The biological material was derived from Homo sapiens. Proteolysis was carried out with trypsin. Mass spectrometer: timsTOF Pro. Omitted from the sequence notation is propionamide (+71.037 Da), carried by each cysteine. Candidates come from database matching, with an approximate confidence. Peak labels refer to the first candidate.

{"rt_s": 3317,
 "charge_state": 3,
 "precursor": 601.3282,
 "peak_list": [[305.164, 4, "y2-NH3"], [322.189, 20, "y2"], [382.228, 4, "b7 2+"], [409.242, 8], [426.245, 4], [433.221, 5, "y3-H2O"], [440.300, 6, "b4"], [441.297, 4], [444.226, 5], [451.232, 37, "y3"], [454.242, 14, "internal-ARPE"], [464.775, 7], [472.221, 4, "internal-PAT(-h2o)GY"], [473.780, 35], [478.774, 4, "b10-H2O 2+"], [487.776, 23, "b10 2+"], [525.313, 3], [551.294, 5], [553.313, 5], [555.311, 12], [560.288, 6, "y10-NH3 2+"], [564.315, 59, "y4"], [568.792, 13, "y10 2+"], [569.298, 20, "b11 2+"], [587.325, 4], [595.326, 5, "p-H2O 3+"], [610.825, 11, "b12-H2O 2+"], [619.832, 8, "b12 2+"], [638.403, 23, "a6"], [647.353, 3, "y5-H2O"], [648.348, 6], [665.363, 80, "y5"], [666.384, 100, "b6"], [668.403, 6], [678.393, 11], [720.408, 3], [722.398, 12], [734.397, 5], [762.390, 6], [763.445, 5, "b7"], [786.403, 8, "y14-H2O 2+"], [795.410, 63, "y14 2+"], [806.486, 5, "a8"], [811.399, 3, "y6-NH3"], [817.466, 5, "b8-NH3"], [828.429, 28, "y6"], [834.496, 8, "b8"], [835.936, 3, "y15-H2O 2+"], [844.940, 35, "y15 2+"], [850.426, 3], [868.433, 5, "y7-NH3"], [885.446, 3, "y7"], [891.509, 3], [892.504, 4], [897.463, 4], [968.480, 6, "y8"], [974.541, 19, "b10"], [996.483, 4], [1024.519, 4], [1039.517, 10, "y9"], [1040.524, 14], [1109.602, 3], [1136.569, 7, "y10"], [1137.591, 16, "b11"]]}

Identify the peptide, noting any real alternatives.
LVARPEPAT(-h2o)GYTLEFR [90%]